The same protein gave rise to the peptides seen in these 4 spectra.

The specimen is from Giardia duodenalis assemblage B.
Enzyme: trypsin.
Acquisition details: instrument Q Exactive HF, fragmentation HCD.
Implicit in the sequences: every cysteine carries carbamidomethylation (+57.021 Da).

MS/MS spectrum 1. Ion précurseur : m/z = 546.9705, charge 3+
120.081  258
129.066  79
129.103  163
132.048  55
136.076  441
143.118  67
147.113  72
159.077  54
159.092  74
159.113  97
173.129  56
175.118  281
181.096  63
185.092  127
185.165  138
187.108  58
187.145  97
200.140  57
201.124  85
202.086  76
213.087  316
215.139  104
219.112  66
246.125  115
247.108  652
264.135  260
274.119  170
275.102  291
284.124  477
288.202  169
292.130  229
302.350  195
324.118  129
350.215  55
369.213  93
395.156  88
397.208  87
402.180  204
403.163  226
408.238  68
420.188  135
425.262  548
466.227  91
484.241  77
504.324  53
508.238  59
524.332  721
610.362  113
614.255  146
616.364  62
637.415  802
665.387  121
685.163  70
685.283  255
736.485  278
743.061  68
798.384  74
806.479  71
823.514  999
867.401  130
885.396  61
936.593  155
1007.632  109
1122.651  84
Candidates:
1. QYQPDALSVLVHLR - 0.99
Marked peaks:
y7 823.514
y5 637.415
y4 524.332
y3 425.262
int PDA 284.124
imm(Y) 136.076
int PD 213.087
b2-NH3 275.102
y1 175.118
y6 736.485
a2 264.135
b6-H2O 685.283
b2 292.130
b3-NH3 403.163
b3-H2O 402.180
b2-H2O 274.119
y2 288.202
y8 936.593
b5-H2O 614.255
b3 420.188
int PD-CO 185.092
y12-H2O^2 665.387
y11^2 610.362
y9 1007.632
int SV-CO 159.113
int PDAL 397.208
int LS 201.124
y10 1122.651
int PDALS 484.241
b7-H2O 798.384
y7-NH3 806.479
y3-NH3 408.238
b8-H2O 885.396
int SV 187.108
int LS-CO 173.129
y9^2 504.324

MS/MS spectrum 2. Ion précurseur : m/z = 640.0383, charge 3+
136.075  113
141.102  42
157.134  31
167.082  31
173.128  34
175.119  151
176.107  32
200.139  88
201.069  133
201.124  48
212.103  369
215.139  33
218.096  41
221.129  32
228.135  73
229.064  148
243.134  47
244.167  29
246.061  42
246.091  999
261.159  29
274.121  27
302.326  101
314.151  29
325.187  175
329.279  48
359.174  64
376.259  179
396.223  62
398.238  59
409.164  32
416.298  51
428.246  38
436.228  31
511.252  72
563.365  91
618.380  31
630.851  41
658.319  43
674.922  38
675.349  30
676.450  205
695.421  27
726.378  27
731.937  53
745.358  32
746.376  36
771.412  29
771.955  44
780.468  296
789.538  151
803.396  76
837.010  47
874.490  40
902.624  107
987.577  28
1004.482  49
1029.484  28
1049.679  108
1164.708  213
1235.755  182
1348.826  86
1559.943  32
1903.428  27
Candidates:
1. MNIPNLADFLILFLKR - 0.99
Marked peaks:
b2 246.091
int PN 212.103
y13^2 780.468
y9 1164.708
y5 676.450
y10 1235.755
int NIP 325.187
y1 175.119
y6 789.538
b2-NH3 229.064
y8 1049.679
y7 902.624
y4 563.365
y3-NH3^2 200.139
y11 1348.826
int PNLAD 511.252
b3 359.174
int PNLA 396.223
y12^2 731.937
y3 416.298
y14^2 837.010
y13-NH3^2 771.955
int PNLADF 658.319
a2 218.096
y11^2 674.922
y13 1559.943
y10^2 618.380
int FL 261.159
Probable co-eluting peptide: LGGHAIYYELGANSNVGGK, charge 3, m/z 640.66; its peaks: b3 228.135, b5 436.228, y8 746.376, y9 803.396, b9 1004.482

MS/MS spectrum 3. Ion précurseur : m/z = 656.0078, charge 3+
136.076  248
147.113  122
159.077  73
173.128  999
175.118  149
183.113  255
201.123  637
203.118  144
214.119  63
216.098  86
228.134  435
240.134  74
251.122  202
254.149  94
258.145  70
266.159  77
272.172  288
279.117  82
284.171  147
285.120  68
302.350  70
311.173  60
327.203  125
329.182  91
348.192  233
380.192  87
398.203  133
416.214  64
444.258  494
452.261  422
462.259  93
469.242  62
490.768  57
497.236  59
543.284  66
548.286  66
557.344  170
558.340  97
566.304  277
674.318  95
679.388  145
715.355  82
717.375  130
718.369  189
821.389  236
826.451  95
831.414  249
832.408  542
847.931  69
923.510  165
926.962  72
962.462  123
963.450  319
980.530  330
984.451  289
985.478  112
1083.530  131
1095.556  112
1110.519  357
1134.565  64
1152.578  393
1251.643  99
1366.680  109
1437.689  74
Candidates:
1. ISAGSLADVGDGPFINPAHK - 0.99
Marked peaks:
a2 173.128
b2 201.123
int IN 228.134
y4 452.261
y11 1152.578
y9 980.530
y5 566.304
b2-H2O 183.113
y8 923.510
y2 284.171
y6 679.388
b5-H2O 398.203
y1 147.113
y10 1095.556
y13 1366.680
y12 1251.643
y7 826.451
b3-H2O 254.149
y8^2 462.259
b4 329.182
int SAG 216.098
b8 715.355
y2-H2O 266.159
int GSL-H2O 240.134
int SA 159.077
y19^2 926.962
int GSL 258.145
y17^2 847.931
y10^2 548.286
y11-H2O 1134.565
b5 416.214
b4-H2O 311.173
y9^2 490.768
Probable co-eluting peptide: SIFMNCLPATR, charge 2, m/z 655.32; its peaks: y1 175.118, b3 348.192, y4 444.258, y6 717.375, y7 831.414

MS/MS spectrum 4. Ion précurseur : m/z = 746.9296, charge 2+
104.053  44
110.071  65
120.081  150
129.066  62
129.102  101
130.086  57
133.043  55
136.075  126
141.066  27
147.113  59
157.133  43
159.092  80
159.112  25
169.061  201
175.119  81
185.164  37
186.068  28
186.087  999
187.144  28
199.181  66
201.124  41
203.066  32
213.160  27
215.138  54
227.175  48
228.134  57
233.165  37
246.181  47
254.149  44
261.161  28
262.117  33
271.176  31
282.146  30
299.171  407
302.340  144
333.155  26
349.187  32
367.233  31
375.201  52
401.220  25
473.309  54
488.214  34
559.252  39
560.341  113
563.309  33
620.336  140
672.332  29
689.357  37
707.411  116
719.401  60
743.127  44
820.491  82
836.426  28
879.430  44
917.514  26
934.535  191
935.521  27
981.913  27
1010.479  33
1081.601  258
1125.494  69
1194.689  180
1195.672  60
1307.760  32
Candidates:
1. GQILFNLFSNLVK - 0.99
Marked peaks:
b2 186.087
b3 299.171
y9 1081.601
b2-NH3 169.061
y8 934.535
y10 1194.689
imm(F) 120.081
y6 707.411
y5 560.341
y1-H2O 129.102
y7 820.491
int IL-CO 199.181
y1 147.113
y1-NH3 130.086
int NL 228.134
y4 473.309
int LFN 375.201
int IL 227.175
y2 246.181
int LF-CO 233.165
int LV-CO 185.164
int FN 262.117
y11 1307.760
a3 271.176
b3-NH3 282.146
int LF 261.161
int LV 213.160
y8-NH3 917.514

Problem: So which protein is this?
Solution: Uncharacterized protein (QR46_0336, A0A132NZW3).